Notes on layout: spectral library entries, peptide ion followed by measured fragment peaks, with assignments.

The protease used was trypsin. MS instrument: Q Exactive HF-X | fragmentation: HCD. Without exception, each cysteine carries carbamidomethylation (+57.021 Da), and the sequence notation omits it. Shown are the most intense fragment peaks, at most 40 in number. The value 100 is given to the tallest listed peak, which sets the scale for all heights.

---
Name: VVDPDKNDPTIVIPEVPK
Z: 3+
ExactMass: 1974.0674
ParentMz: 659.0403
MZ: [102.0568, 120.0825, 129.0679, 129.1041, 136.0777, 141.1042, 143.1199, 147.0785, 147.1147, 169.0994, 171.1516, 175.0739, 185.1674, 199.1468, 213.1627, 214.0851, 223.1107, 226.1584, 227.1054, 233.0987, 244.1689, 314.1747, 326.1752, 343.2405, 408.1461, 569.3373, 570.2556, 635.3594, 682.4252, 722.4073, 781.4937, 798.4244, 831.4767, 883.4203, 953.5125, 954.0090, 1058.5652, 1063.5210, 1081.5302, 1105.5542]
relInt: [18, 20, 19, 27, 63, 19, 17, 45, 16, 19, 100, 36, 38, 52, 27, 24, 15, 13, 19, 15, 94, 22, 33, 13, 14, 97, 18, 38, 32, 13, 39, 33, 17, 21, 23, 36, 15, 17, 18, 15]
label: ["Imm-E", null, null, "y1-H2O", null, null, null, null, "y1", null, "a2", null, "internal IV-CO", "b2", "internal IV", null, null, "y2-H2O", "internal PE", null, "y2", "b3", "internal PEV", "y3", null, "y5", "internal PDKND", null, "y6", null, "y7", null, "y15(2+)", "b8", null, null, null, "b10-H2O", "b10", null]
Assignment confidence: 99%